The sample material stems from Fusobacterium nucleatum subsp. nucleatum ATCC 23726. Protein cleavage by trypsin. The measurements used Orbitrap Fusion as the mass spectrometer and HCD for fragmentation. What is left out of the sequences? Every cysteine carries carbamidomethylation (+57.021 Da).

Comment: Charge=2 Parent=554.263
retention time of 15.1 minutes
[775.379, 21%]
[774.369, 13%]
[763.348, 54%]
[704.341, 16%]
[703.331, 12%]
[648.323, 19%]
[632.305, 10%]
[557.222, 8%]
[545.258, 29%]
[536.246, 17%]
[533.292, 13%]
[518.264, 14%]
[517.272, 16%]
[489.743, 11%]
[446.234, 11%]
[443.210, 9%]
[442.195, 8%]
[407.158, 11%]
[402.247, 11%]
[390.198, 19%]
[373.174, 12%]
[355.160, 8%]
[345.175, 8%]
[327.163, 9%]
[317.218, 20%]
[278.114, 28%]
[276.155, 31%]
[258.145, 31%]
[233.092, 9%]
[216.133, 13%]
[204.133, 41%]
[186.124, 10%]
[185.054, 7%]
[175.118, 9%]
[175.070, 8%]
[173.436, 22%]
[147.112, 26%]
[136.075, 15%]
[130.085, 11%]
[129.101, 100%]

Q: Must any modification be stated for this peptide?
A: Yes, this peptide carries deamidation on N4.

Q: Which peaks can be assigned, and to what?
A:
147.112  y1 +K
204.133  y2 +G
317.218  y3 +L
533.292  y5 +SE
648.323  y6 +D
763.348  y7 +N[Deamidated]
489.743  y9^2 +SK
345.175  b3 +ESK
129.101  y1-H2O
130.085  y1-NH3
186.124  y2-H2O
258.145  y5-H2O^2
373.174  y7-H2O^2
327.163  b3-H2O
442.195  b4-H2O
557.222  b5-H2O
545.258  precursor-H2O^2
216.133  internal SK

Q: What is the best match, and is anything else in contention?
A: ESKN[Deamidated]DSELGK
Estimated confidence: 0.99